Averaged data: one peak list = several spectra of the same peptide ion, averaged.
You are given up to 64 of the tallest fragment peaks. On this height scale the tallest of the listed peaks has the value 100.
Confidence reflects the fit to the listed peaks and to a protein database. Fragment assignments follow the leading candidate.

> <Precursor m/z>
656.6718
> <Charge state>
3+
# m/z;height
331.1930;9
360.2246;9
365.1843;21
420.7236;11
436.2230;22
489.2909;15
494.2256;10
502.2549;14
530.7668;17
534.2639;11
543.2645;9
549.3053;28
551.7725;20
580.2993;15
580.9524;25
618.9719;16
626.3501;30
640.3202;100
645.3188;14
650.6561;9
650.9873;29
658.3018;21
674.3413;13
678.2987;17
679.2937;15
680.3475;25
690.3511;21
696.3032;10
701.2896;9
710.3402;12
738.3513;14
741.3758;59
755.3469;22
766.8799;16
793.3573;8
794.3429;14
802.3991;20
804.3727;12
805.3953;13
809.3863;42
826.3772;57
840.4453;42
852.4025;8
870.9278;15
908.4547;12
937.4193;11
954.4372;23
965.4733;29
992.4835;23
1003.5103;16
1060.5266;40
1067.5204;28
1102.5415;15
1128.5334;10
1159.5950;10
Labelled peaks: 489.2909 [y(4)], 626.3501 [y(5)], 741.3758 [y(6)], 840.4453 [y(7)], 420.7236 [y(7)²⁺], 1003.5103 [y(8)], 502.2549 [y(8)²⁺], 1060.5266 [y(9)], 530.7668 [y(9)²⁺], 1159.5950 [y(10)], 580.2993 [y(10)²⁺], 710.3402 [y(12)²⁺], 766.8799 [y(13)²⁺], 802.3991 [y(14)²⁺], 870.9278 [y(15)²⁺], 580.9524 [y(15)³⁺], 618.9719 [y(16)³⁺], 365.1843 [b(3)], 436.2230 [b(4)], 549.3053 [b(5)], 680.3475 [b(6)], 809.3863 [b(7)], 908.4547 [b(8)], 965.4733 [b(9)], 1128.5334 [b(10)], 804.3727 [b(14)²⁺], 852.4025 [b(15)-NH3²⁺], 650.6561 [precursor-H2O³⁺], 650.9873 [precursor-NH3³⁺], 494.2256 [internal DHQI]
ID: LNHALMEVGYVDHQITK (99%)
Mods: none
Formula: C87H138N24O26S
Calculated mass: 1966.9935 Da
Matched intensity: 56%
Bond coverage: 14 of 16

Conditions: The analysed material came from Zea mays. Precursors were fragmented using CID.